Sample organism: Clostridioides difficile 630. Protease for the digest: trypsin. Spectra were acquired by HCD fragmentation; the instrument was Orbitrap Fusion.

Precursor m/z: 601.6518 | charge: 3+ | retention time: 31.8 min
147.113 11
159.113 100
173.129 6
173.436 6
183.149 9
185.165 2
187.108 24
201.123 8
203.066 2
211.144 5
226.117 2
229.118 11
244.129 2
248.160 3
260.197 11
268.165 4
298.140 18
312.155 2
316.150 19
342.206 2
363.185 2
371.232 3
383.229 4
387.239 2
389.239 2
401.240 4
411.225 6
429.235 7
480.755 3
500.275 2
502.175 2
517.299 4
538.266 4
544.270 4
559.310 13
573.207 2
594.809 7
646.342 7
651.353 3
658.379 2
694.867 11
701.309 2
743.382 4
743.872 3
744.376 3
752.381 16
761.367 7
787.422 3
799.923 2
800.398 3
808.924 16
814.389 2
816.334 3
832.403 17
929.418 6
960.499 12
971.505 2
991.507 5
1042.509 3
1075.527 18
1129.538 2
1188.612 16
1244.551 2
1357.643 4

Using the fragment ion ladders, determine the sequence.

The precursor ion at m/z 601.6518 carries charge 3+, so its neutral mass is 1801.934 Da.

Start at 19.018 (water plus a proton) and follow the y series from the C-terminus:
y1 147.113: +128.095 = K
y2 260.197: +113.084 = L/I
y3 389.239: +129.042 = E
y4 517.299: +128.060 = Q
y5 646.342: +129.043 = E
y6 761.367: +115.025 = D
y7 832.403: +71.036 = A
y8 960.499: +128.096 = K
y9 1075.527: +115.028 = D
y10 1188.612: +113.085 = L/I
Intact peptide (MH+) less the final y ion: 614.33 = a gap, left open

Partial sequence: <614.33>LDKADEQELK. Any L could be I.

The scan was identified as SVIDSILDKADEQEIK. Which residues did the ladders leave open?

614.33 Da is SVIDSI, whose residues add up to 614.328.
Peptide mass: 1801.931 Da (calculated).

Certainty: high, 99%
Ion assignments:
| m/z | ion |
|---|---|
| 147.11 | y1 |
| 260.20 | y2 |
| 389.24 | y3 |
| 517.30 | y4 |
| 646.34 | y5 |
| 761.37 | y6 |
| 832.40 | y7 |
| 960.50 | y8 |
| 480.76 | y8(2+) |
| 1075.53 | y9 |
| 538.27 | y9(2+) |
| 1188.61 | y10 |
| 594.81 | y10(2+) |
| 651.35 | y11(2+) |
| 694.87 | y12(2+) |
| 752.38 | y13(2+) |
| 808.92 | y14(2+) |
| 187.11 | b2 |
| 371.23 | y3-18 |
| 500.28 | y4-17 |
| 814.39 | y7-18 |
| 743.38 | y13-18(2+) |
| 743.87 | y13-17(2+) |
| 799.92 | y14-18(2+) |
| 159.11 | a2 |
| 173.13 | SI-28 internal |
| 201.12 | SI internal |
| 203.07 | DS internal |
| 229.12 | ID internal |
| 244.13 | DK internal |
| 298.14 | IDS-18 internal |
| 316.15 | IDS internal |
| 429.24 | IDSI internal |
| 502.18 | DEQE internal |
| 744.38 | y13-17(2+) 13C |